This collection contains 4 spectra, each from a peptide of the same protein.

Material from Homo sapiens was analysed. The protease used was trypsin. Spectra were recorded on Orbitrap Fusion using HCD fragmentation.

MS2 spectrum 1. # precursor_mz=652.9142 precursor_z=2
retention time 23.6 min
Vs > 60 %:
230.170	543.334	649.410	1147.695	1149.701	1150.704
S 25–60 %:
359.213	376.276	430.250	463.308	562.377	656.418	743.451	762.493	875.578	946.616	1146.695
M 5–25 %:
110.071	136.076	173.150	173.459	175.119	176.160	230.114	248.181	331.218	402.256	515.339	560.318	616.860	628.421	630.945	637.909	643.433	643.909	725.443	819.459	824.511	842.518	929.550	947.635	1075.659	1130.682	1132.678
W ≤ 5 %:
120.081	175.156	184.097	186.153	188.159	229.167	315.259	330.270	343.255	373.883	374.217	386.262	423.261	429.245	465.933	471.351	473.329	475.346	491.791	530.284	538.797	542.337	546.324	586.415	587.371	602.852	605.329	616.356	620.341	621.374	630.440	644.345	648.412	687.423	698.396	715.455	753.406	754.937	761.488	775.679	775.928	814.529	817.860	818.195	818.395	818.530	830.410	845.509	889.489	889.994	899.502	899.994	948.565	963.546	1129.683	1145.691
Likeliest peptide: [TMT6plex]-EALLSVSK[TMT6plex], near certain, 99%
Fragment assignments:
376.276	y1
463.308	y2
562.377	y3
649.410	y4
762.493	y5
875.578	y6
946.616	y7
359.213	b1
430.250	b2
543.334	b3
656.418	b4
743.451	b5
842.518	b6
929.550	b7
725.443	b5-H2O
824.511	b6-H2O
331.218	a1
402.256	a2
515.339	a3
628.421	a4
715.455	a5
814.529	a6
643.909	parent-H2O 2+
230.170	cleaved tag

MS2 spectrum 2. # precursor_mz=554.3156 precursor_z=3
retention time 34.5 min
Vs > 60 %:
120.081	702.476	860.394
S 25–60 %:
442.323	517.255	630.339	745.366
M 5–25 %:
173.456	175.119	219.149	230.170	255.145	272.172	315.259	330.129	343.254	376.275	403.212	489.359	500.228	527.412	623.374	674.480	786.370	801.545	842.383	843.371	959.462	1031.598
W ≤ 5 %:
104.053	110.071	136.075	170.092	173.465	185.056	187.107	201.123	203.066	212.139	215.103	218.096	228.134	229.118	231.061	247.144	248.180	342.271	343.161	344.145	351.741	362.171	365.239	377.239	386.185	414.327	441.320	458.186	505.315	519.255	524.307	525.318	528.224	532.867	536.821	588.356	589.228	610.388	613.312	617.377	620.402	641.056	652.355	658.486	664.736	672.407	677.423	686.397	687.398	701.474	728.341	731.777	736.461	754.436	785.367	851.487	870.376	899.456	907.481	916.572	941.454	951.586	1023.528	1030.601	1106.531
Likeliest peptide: [TMT6plex]-IVIFVDDLNMPR, near certain, 99%
Fragment assignments:
175.119	y1
272.172	y2
403.212	y3
517.255	y4
630.339	y5
745.366	y6
860.394	y7
959.462	y8
1106.531	y9
343.254	b1
442.323	b2
702.476	b4
801.545	b5
916.572	b6
1031.598	b7
255.145	y2-NH3
386.185	y3-NH3
500.228	y4-NH3
613.312	y5-NH3
728.341	y6-NH3
842.383	y7-H2O
843.371	y7-NH3
941.454	y8-H2O
315.259	a1
414.327	a2
527.412	a3
674.480	a4
187.107	int(VD-CO)
201.123	int(DL-CO)
203.066	int(DD-CO)
215.103	int(VD)
219.149	int(FV-CO)
228.134	int(LN)
229.118	int(DL)
231.061	int(DD)
247.144	int(FV)
330.129	int(VDD)
343.161	int(DLN)
344.145	int(DDL)
362.171	int(FVD)
458.186	int(DDLN)
104.053	immonium M
120.081	immonium F
230.170	cleaved tag

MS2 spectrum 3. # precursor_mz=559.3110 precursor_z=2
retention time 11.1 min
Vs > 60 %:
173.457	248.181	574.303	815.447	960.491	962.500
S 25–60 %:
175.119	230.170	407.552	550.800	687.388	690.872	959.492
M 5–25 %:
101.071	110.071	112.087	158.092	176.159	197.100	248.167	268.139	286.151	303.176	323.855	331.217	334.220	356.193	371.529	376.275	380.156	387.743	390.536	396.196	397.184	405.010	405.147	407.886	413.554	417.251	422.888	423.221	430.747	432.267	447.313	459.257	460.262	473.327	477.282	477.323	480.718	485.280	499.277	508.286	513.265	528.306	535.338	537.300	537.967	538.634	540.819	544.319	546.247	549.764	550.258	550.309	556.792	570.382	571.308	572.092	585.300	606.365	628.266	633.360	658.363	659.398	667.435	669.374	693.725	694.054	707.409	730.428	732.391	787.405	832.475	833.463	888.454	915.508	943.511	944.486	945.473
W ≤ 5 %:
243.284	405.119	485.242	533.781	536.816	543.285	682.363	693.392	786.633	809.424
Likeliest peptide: [TMT6plex]-TENLQQR, near certain, 99%
Fragment assignments:
175.119	y1
303.176	y2
544.319	y4
658.363	y5
787.405	y6
331.217	b1
460.262	b2
574.303	b3
687.388	b4
815.447	b5
943.511	b6
158.092	y1-NH3
286.151	y2-NH3
669.374	b4-H2O
432.267	a2
915.508	a6
550.309	parent-H2O 2+
550.800	parent-NH3 2+
356.193	int(NLQ)
101.071	immonium Q
112.087	immonium R-NH3
230.170	cleaved tag

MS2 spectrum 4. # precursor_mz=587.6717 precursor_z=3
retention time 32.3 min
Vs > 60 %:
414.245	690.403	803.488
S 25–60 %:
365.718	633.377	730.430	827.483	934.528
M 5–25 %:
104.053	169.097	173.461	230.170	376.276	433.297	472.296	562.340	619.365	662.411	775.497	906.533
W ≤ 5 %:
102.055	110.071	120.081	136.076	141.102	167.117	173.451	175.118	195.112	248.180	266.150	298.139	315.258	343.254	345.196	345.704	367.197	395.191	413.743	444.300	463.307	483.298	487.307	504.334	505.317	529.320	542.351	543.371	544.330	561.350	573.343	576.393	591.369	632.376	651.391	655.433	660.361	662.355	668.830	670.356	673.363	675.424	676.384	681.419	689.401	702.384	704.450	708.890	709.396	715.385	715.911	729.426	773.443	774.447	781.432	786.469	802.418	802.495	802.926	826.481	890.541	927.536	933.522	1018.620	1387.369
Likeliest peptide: [TMT6plex]-LEFALMPPAEGK[TMT6plex], near certain, 99%
Fragment assignments:
376.276	y1
433.297	y2
562.340	y3
633.377	y4
730.430	y5
365.718	y5 2+
827.483	y6
414.245	y6 2+
343.254	b1
472.296	b2
619.365	b3
690.403	b4
803.488	b5
934.528	b6
544.330	y3-H2O
315.258	a1
444.300	a2
591.369	a3
662.411	a4
906.533	a6
141.102	int(PA-CO)
167.117	int(PP-CO)
169.097	int(PA)
195.112	int(PP)
266.150	int(PPA)
298.139	int(PAE)
395.191	int(PPAE)
102.055	immonium E
104.053	immonium M
120.081	immonium F
230.170	cleaved tag

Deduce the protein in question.
Dynein axonemal heavy chain 6 (DNAH6, Q9C0G6).